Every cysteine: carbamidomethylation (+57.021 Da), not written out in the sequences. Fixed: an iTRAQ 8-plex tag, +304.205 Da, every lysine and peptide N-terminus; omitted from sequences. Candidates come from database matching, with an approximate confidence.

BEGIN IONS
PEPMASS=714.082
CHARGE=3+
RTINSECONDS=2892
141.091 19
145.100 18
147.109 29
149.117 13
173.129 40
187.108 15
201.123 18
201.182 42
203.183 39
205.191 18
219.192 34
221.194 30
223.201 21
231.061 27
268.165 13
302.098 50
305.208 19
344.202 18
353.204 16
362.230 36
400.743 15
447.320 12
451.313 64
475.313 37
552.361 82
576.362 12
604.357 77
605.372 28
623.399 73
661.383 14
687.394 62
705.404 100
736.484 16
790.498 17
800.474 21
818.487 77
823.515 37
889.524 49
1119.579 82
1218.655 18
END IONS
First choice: GLETIAN[+0.9840]DVVSLATK
P(correct): 0.95
Mods: deamidation on N7
Intensity explained: 74%
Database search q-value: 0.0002
Observed mass: 2139.224 Da
Peak assignments: 705.404 [b4]; 552.361 [y2]; 1119.579 [b8]; 818.487 [b5]; 604.357 [b3]; 623.399 [y3]; 451.313 [y1]; 687.394 [b4-H2O]; 302.098 [AN[+0.9840]D internal]; 889.524 [b6]; 173.129 [SL-CO internal]; 823.515 [y5]; 475.313 [b2]; 362.230 [b1]; 231.061 [N[+0.9840]D internal]; 800.474 [b5-H2O]; 305.208 [cleaved tag]; 201.123 [SL internal]; 1218.655 [b9]; 790.498 [a5]; 736.484 [y4]; 187.108 [VS internal]; 447.320 [a2]; 576.362 [a3]

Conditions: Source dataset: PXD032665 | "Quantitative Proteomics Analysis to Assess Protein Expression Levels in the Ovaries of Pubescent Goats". Taxon: Capra hircus. Conditions of this sample: strain: Anhui white goat; material: ovary; itraq mix: prepubertal and pubertal ovaries. Proteins were digested with trypsin. The mass spectrometer used for acquisition was Q Exactive HF.